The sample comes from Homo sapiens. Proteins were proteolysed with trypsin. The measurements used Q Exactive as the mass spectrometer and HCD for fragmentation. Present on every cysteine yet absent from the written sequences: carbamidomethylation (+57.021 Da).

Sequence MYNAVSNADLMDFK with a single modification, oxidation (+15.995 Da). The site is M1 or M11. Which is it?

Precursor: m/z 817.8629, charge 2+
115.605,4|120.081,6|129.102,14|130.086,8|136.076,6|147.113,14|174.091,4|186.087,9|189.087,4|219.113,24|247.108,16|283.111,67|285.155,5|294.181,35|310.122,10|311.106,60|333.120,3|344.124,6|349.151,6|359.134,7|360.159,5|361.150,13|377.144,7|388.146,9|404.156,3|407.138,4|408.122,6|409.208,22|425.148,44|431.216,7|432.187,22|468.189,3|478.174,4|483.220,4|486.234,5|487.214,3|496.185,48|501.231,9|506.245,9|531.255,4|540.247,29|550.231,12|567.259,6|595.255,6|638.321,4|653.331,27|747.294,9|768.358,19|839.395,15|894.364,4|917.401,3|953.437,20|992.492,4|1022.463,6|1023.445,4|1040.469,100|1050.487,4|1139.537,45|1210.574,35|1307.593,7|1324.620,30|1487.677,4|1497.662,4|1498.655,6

What is seen for b_2 at 311.106, b_4 at 496.185 and y_9 at 1040.469 fits M1 and does not fit M11. The peptide is M[Oxidation]YNAVSNADLMDFK, with the modification on M1.

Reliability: secure
Fragment ions:
ion	m/z
y_9	1040.469
a_2	283.111
b_2	311.106
b_4	496.185
y_10	1139.537
b_3	425.148
y_11	1210.574
y_2	294.181
y_12	1324.620
y_4	540.247
y_5	653.331
y_3	409.208
b_4-CH4SO	432.187
y_8	953.437
y_6	768.358
b_2-CH4SO	247.108
y_7	839.395
y_1-H2O	129.102
y_1	147.113
b_3-CH4SO	361.150
SNAD internal	388.146
NA internal	186.087
y_1-NH3	130.086
y_12-NH3	1307.593
b_3-NH3	408.122
a_5	567.259
Imm-Y	136.076
b_5	595.255
Imm-F	120.081
y_9-H2O	1022.463
YNA internal	349.151
NAV internal	285.155
DLM internal	360.159
b_5-CH4SO	531.255
y_9-NH3	1023.445
b_3-H2O	407.138
y_13	1487.677
b_4-H2O	478.174
a_4	468.189